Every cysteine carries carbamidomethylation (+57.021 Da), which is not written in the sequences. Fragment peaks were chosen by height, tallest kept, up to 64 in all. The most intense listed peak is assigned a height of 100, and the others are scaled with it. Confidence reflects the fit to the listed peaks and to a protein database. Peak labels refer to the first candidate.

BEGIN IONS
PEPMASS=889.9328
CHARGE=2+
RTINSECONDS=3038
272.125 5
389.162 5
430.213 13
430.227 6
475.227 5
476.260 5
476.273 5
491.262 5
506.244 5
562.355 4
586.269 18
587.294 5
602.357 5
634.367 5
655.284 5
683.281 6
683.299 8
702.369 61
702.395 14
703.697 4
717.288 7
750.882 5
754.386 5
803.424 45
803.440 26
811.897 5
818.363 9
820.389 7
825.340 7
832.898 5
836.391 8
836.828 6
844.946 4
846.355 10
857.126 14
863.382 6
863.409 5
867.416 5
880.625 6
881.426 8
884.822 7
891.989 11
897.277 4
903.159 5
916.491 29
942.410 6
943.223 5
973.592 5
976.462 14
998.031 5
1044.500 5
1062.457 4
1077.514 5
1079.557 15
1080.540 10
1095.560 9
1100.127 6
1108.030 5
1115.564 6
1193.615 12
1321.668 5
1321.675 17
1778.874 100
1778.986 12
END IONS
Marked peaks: {"b(3)": 272.125, "y(4)": 476.260, "b(5)": 586.269, "y(5)-H2O": 587.294, "b(6)-NH3": 683.281, "y(6)": 702.369, "y(12)^2": 754.386, "y(7)": 803.424, "y(13)^2": 811.897, "b(7)-NH3": 846.355, "b(7)": 863.382, "prec-NH3^2": 881.426, "y(8)": 916.491, "b(8)": 976.462, "b(9)": 1077.514, "y(9)": 1079.557, "y(10)": 1193.615, "y(11)": 1321.668, "prec": 1778.874}
Top candidate: VGDWQNYLTPEMVAR (firm, 99%)
Molecular formula: C79H119N21O24S | Cleavages seen: 9 of 14 | Neutral mass: 1777.851 Da | Order not shown by the fragments: V1-G2, P10-E11, M12-R15

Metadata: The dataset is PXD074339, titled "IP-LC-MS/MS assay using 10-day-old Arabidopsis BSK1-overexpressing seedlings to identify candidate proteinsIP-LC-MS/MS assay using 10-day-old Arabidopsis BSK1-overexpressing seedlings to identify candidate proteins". The analysed material came from Arabidopsis thaliana. Peptides were produced with trypsin as the protease. Spectra were recorded on timsTOF Pro using CID fragmentation.